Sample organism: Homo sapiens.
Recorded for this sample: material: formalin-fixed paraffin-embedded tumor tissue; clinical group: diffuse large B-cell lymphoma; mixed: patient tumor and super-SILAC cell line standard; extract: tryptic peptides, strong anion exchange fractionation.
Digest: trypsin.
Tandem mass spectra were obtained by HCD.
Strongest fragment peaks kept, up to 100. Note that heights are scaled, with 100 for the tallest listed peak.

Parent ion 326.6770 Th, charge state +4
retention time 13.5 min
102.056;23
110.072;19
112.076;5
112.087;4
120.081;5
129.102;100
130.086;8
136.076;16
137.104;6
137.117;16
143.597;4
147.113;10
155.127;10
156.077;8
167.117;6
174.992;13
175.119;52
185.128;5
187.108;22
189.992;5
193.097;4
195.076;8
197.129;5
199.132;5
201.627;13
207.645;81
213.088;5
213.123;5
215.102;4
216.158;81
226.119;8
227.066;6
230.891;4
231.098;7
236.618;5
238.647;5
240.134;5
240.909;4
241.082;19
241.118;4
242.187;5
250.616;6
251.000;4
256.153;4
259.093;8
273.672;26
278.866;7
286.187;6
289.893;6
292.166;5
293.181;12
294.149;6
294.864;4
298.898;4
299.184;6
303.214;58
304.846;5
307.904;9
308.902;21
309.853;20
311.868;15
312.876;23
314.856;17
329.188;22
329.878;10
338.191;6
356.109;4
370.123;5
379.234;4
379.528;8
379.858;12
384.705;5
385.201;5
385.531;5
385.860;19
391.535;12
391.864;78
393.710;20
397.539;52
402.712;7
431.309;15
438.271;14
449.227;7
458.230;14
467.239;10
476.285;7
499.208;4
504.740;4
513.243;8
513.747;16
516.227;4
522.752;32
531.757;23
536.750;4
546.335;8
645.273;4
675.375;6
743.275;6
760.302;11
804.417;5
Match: LKEEEEDKKR
Assignment confidence: 99%
Monoisotopic mass: 1302.6779 Da
Error: +0.7 ppm
From protein: Calreticulin (CALR, P27797)
Organism: Homo sapiens
Precursor neutral mass: 1302.679 Da
Residues the ladder does not order: none
Explained peaks: 102.056 (imm(E)), 112.087 (imm(R-NH3)), 143.597 (y2-NH3^2), 175.119 (y1), 207.645 (y3-NH3^2), 216.158 (y3^2), 242.187 (b2), 273.672 (y4^2), 286.187 (y2-NH3), 303.214 (y2), 329.188 (y5-H2O^2), 338.191 (y5^2), 393.710 (y6-H2O^2), 397.539 (y9^3), 402.712 (y6^2), 431.309 (y3), 458.230 (y7-H2O^2), 467.239 (y7^2), 516.227 (internal KEEE), 522.752 (y8-H2O^2), 531.757 (y8^2), 546.335 (y4), 675.375 (y5), 804.417 (y6)